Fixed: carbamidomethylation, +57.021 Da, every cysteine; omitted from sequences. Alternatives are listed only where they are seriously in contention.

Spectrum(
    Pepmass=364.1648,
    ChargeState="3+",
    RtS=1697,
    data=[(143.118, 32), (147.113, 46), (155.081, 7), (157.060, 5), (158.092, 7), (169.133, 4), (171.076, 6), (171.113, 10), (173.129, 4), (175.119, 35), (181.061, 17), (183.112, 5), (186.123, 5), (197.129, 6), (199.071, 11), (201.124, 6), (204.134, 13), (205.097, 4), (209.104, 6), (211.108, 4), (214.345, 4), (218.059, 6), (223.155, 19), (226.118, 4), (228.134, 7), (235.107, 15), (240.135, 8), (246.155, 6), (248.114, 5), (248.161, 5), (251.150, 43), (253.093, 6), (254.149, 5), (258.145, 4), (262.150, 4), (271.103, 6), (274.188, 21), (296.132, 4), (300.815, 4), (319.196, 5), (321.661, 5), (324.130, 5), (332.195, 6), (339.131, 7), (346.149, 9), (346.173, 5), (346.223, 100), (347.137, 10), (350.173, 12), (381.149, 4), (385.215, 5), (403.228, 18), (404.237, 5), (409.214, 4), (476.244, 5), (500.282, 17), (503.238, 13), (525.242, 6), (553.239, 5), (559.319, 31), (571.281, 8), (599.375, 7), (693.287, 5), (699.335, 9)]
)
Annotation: 147.113 (y1); 248.161 (y2); 319.196 (y3); 571.281 (y5); 321.661 (y6²⁺); 699.335 (y7); 350.173 (y7²⁺); 209.104 (y4-NH3²⁺)
Putative peptide: EDFGAHDATK (confidence 0.90)
Modified residues: none; Chemical formula: C46H67N13O18; Mass error: -0.1 ppm; Share of listed intensity explained: 13%; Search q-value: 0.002; Precursor neutral mass: 1089.473 Da; Order not fixed by the main ion series: E1-F3, H6-D7

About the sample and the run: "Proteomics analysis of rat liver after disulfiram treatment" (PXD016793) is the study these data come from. The sample was prepared from Rattus norvegicus. Conditions of this sample: strain: Sprague-Dawley; material: liver; treatment: none (standard diet alone); dose: 0 mg/kg body weight; medium: standard diet; time: 12 weeks. Protein digestion was performed with trypsin. Acquisition: HCD on Q Exactive.